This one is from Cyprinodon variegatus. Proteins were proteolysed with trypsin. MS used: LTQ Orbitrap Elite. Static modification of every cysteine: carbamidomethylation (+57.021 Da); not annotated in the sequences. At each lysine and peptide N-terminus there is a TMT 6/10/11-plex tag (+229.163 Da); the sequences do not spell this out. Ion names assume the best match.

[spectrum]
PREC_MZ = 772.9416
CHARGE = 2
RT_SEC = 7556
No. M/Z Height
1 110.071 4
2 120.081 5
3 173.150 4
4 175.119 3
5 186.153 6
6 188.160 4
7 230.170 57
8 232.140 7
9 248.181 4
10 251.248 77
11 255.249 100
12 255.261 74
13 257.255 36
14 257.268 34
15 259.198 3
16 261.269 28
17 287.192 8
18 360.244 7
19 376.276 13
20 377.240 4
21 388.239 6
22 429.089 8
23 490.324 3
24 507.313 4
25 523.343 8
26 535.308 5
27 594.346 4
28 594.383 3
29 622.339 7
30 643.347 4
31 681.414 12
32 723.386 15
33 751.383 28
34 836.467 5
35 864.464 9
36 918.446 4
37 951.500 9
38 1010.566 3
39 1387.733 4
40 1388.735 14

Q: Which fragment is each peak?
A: y1 +K (376.276); y2 +F (523.343); y3 +A (594.383); y4 +S (681.414); y7 +SEI (1010.566); b1 +G (287.192); b2 +T (388.239); b3 +F (535.308); b4 +S (622.339); b5 +E (751.383); b6 +I (864.464); b7 +S (951.500); a1 (259.198); a2 (360.244); a3 (507.313); a4 (594.346); a5 (723.386); a6 (836.467); Imm-F (120.081); intact tag (230.170)

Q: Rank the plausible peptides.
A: GTFSEISAFK
Reliability: 0.99